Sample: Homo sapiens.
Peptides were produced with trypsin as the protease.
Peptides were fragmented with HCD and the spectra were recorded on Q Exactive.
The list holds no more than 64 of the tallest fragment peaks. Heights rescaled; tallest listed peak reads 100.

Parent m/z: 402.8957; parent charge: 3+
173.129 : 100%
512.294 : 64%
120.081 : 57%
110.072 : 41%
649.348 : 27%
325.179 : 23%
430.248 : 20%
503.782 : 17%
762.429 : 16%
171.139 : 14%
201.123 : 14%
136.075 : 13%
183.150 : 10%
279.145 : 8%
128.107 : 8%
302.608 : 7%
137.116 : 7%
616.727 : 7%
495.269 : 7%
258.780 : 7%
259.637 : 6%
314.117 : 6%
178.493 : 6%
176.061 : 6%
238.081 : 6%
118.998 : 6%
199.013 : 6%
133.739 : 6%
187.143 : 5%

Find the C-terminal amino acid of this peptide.
R, that is, arginine.

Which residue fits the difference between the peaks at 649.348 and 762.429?
A gap of 113.081 fits leucine or isoleucine (L/I), residue mass 113.084.

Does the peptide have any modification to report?
Yes, this peptide carries a heavy SILAC label on R10.

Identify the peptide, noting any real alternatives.
- SIFPIHPSFR[Label:13C(6)], 99%

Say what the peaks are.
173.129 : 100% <a2>
512.294 : 64% <y4>
120.081 : 57% <Imm-F>
110.072 : 41% <Imm-H>
649.348 : 27% <y5>
325.179 : 23% <y5^2>
430.248 : 20% <y7^2>
503.782 : 17% <y8^2>
762.429 : 16% <y6>
171.139 : 14% <unassigned>
201.123 : 14% <b2>
136.075 : 13% <unassigned>
183.150 : 10% <unassigned>
279.145 : 8% <unassigned>
128.107 : 8% <unassigned>
302.608 : 7% <unassigned>
137.116 : 7% <unassigned>
616.727 : 7% <unassigned>
495.269 : 7% <y4-NH3>
258.780 : 7% <unassigned>
259.637 : 6% <unassigned>
314.117 : 6% <unassigned>
178.493 : 6% <unassigned>
176.061 : 6% <unassigned>
238.081 : 6% <unassigned>
118.998 : 6% <unassigned>
199.013 : 6% <unassigned>
133.739 : 6% <unassigned>
187.143 : 5% <unassigned>

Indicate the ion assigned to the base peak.
Ion: a2. m/z: 173.129. Corresponds to the first 2 residues (SI), charge 1+, minus CO.